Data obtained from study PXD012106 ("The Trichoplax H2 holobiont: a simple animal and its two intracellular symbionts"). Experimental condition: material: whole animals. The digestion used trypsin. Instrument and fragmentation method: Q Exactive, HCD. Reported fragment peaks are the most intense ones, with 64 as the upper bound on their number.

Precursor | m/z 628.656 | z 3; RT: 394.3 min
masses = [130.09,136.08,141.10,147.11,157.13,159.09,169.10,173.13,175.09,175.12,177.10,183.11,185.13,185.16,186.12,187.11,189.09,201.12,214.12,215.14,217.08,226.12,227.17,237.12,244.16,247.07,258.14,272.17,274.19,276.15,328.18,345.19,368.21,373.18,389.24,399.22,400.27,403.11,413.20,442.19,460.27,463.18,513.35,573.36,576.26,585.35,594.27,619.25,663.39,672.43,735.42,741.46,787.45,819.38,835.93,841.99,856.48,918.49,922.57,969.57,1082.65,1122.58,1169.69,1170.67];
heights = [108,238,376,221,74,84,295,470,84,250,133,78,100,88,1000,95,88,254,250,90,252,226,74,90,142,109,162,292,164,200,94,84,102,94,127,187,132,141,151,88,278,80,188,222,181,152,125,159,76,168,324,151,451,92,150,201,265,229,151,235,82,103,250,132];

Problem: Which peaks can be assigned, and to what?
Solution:
m/z 130.09: y1-NH3
m/z 136.08: imm. Y
m/z 147.11: y1
m/z 189.09: a2
m/z 217.08: b2
m/z 226.12: internal-PAG
m/z 258.14: y2-H2O
m/z 276.15: y2
m/z 328.18: internal-DVI
m/z 373.18: internal-PAGF
m/z 389.24: y3
m/z 399.22: internal-DVIA
m/z 413.20: b4-H2O
m/z 460.27: y4
m/z 573.36: y5
m/z 576.26: b5-H2O
m/z 594.27: b5
m/z 619.25: internal-PAGFMD
m/z 672.43: y6
m/z 787.45: y7
m/z 819.38: b8
m/z 918.49: y8
m/z 1122.58: y10

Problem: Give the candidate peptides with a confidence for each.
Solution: TDITYPAGFMDVIAIEK [very high, 99%]

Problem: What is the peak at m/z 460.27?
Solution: It is y4 at m/z 460.27: the last 4 residues (AIEK), charge 1+.

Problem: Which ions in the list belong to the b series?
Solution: b2, b5 and b8.